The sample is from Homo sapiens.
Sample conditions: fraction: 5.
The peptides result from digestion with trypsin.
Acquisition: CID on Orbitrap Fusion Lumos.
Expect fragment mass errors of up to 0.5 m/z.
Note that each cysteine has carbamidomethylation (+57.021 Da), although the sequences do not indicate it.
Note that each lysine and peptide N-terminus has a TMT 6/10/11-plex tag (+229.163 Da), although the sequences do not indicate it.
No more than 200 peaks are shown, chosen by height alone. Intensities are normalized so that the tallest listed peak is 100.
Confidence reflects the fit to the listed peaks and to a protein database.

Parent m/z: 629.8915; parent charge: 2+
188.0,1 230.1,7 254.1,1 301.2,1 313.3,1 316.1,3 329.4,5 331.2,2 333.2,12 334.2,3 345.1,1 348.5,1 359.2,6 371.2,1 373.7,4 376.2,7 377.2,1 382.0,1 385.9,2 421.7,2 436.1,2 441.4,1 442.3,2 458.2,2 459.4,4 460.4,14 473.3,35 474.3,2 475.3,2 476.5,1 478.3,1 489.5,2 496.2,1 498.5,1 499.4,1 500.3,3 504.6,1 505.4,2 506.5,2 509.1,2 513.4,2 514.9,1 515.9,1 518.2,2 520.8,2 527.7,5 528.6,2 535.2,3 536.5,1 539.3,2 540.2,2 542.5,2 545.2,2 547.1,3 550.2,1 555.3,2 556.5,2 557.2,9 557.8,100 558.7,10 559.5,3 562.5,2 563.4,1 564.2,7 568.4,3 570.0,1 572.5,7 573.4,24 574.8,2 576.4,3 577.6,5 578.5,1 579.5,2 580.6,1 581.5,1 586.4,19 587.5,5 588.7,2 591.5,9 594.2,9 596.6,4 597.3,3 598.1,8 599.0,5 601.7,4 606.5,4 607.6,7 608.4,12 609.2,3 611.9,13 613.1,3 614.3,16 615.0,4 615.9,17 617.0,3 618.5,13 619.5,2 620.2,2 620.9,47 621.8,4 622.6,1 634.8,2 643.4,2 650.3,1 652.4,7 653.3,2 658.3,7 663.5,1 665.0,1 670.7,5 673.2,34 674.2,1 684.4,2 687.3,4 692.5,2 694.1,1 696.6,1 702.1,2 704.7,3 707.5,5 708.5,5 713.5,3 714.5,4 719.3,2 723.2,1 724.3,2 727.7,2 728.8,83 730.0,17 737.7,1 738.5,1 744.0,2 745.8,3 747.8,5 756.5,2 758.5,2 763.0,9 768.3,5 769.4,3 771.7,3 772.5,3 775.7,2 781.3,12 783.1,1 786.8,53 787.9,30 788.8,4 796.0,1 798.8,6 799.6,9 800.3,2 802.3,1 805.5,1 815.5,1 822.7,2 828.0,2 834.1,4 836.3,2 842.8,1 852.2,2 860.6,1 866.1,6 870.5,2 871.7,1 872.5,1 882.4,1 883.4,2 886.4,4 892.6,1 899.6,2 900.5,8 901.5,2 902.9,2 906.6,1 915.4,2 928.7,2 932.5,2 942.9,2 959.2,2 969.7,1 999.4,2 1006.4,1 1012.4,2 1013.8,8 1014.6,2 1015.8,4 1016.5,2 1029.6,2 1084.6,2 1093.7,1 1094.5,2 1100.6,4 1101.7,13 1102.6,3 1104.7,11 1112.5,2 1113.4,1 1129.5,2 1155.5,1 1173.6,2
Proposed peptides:
- ENISLPK, good
- ENISIPK, speculative
The I/L forms fit the peaks equally well.
Calculated monoisotopic mass: 1257.7698 Da; Intensity explained: 22%; Residues the ladder does not order: I3-P6
Peak labels for the leading candidate: a1 at 331.2 | y1 at 376.2 | y1 isotope at 377.2 | y2 or b2 at 473.3 | b3 or y3 at 586.4 | precursor-H2O++ at 620.9 | b4 or y4 at 673.2 | y5 at 786.8 | y5 isotope at 787.9 | y6 at 900.5 | y6 isotope at 901.5